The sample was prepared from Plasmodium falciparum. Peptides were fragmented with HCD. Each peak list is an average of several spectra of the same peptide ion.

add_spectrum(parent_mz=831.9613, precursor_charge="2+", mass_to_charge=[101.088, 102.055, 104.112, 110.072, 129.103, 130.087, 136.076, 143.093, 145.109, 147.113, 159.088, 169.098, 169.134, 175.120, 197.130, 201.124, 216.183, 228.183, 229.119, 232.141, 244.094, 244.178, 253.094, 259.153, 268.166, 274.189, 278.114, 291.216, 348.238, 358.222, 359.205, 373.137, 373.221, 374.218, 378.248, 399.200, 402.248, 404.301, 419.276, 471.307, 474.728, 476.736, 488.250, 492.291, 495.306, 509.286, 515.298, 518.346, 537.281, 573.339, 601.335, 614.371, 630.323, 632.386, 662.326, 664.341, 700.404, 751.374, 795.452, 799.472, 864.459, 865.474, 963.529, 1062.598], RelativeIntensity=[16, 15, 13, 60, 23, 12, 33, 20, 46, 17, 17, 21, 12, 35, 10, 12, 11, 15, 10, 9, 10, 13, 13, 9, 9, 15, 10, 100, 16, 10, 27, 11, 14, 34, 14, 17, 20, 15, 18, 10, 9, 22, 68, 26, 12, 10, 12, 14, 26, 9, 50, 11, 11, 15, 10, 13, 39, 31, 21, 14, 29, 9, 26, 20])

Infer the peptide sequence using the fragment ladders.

Neutral mass 1661.908 Da (precursor m/z 831.9613, 2+).

y ladder, starting at 19.018 for water plus a proton, read from the C-terminus:
y1 291.216: +272.198 = K(+144.10)
y2 378.248: +87.032 = S
y3 492.291: +114.043 = N
y5 664.341: +172.050 = a mass that would fit D + G
y6 751.374: +87.033 = S
y7 864.459: +113.085 = L/I
y8 963.529: +99.070 = V
y9 1062.598: +99.069 = V
Remainder from the last y ion to MH+: 600.32 = a stretch that the mass alone does not identify

Reading the b ions from the N-terminus, with a proton (1.007) as the start:
b1 244.178: +243.171 = V with the terminal +144.10
b2 359.205: +115.027 = D
b3 488.250: +129.045 = E
b4 601.335: +113.085 = L/I
b5 700.404: +99.069 = V
b6 799.472: +99.068 = V

Sequence with mass gaps: (+144.10)-VDELVVLS<172.050>NSK(+144.10). I and L are not distinguished.

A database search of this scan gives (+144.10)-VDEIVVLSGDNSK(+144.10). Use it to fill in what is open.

GD accounts for the 172.050 gap (calc. 172.048).
Peptide mass: 1661.908 Da (calculated).

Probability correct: 99%
Fragment assignments:
y1 291.216
y2 378.248
y3 492.291
y5 664.341
y6 751.374
y7 864.459
y8 963.529
y9 1062.598
b1 244.178
b2 359.205
b3 488.250
b4 601.335
b5 700.404
b6 799.472
y1-NH3 274.189
a1 216.183
a4 573.339
imm E 102.055
cleaved tag 145.109
y7 iso1 865.474